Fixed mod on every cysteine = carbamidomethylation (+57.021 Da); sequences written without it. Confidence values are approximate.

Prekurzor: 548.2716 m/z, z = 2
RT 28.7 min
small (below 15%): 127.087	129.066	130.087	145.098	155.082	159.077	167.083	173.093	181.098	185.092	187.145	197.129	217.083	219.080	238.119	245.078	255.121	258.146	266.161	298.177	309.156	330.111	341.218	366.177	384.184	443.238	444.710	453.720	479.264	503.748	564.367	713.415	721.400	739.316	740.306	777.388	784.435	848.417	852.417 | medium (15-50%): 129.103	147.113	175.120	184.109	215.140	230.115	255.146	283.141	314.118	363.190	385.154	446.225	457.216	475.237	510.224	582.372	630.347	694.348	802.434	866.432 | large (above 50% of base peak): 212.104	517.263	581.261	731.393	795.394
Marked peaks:
y1 +K 147.113
y3 +SE 363.190
y4 +M[Oxidation] 510.224
y5 +A 581.261
y6 +L 694.348
y7 +T 795.394
y8 +A 866.432
b2 +AG 129.066
b3 +T 230.115
y1-18 129.103
y1-17 130.087
y2-18 258.146
y4-64 446.225
y5-64 517.263
y6-64 630.347
y7-64 731.393
y7-18 777.388
y8-64 802.434
y8-18 848.417
y9-18^2 475.237
y10-18^2 503.748
b3-18 212.104
b4-18 283.141
b5-18 384.184
int(TA-28) 145.098
int(TA-18) 155.082
int(GT) 159.077
int(TA) 173.093
int(TL-28) 187.145
int(TL-18) 197.129
int(TL) 215.140
int(SE) 217.083
int(AM[Oxidation]) 219.080
Candidate sequences:
  AGTATLAM[Oxidation]SEK | confident, 99%
Modified residues: oxidation on M8
Monoisotopic mass: 1094.5278 Da
Precursor mass error: +0.8 ppm
Bond coverage: 8 of 10
Protein: VPS35 endosomal protein-sorting factor-like (VPS35L, Q7Z3J2)
Measured neutral mass: 1094.529 Da
Residues the ladder does not order: A1-G2, S9-E10

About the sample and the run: Taxonomy: Homo sapiens. Enzyme used for proteolysis: trypsin. Fragmentation = HCD.